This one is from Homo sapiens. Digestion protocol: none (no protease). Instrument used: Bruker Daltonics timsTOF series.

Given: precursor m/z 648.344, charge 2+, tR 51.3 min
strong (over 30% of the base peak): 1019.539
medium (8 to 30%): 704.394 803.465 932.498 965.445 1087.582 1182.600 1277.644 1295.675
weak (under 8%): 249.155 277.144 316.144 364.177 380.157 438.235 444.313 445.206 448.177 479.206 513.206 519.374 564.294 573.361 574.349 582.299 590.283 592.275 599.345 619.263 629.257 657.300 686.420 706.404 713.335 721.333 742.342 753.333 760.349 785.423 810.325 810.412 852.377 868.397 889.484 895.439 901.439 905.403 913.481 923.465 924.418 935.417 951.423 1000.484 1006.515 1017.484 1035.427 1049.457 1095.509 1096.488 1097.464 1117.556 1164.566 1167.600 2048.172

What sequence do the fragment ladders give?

The precursor ion (m/z 648.344, charge 2+) has a neutral mass of 1294.673 Da.

y series, C-terminal end first, starting from the mass of water plus a proton (19.018):
y(n) 444.313: +425.295 = a stretch of undetermined residues
y(n) 573.361: +129.048 = E
y(n) 704.394: +131.033 = M
y(n) 803.465: +99.071 = V
y(n) 932.498: +129.033 = E
y(n) 1019.539: +87.041 = S
y(n) 1182.600: +163.061 = Y
How far from the last y ion to MH+? 113.08 = L/I

Starting from a proton (1.007), the b series reads from the N-terminus:
b2 277.144: +276.137 = a gap consistent with L/I + Y
b3 364.177: +87.033 = S
b5 592.275: +228.098 = a gap consistent with D + L/I, or E + V, or M + P, or N + N
b7 852.377: +260.102 = a gap consistent with E + M, or L/I + M(+15.99), or P + Y
Whole peptide (MH+, less water) minus the last b ion: 425.29 = a stretch of undetermined residues

Sequence with mass gaps: LYSEVME[gap 425.295]. Any L could be I.

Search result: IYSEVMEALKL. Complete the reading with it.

Gap 425.295 -> ALKL (425.300)
Whole peptide: calculated 1294.684 Da, measured 1294.673.

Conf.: 0.99
Peak labels: 249.155 [a2] | 277.144 [b2] | 316.144 [SEV internal] | 364.177 [b3] | 444.313 [y4] | 445.206 [MEAL internal] | 479.206 [YSEV internal] | 564.294 [a5] | 573.361 [y5] | 592.275 [b5] | 704.394 [y6] | 785.423 [y7-H2O] | 803.465 [y7] | 852.377 [b7] | 905.403 [b8-H2O] | 932.498 [y8] | 1019.539 [y9] | 1164.566 [b10] | 1182.600 [y10] | 1295.675 [p]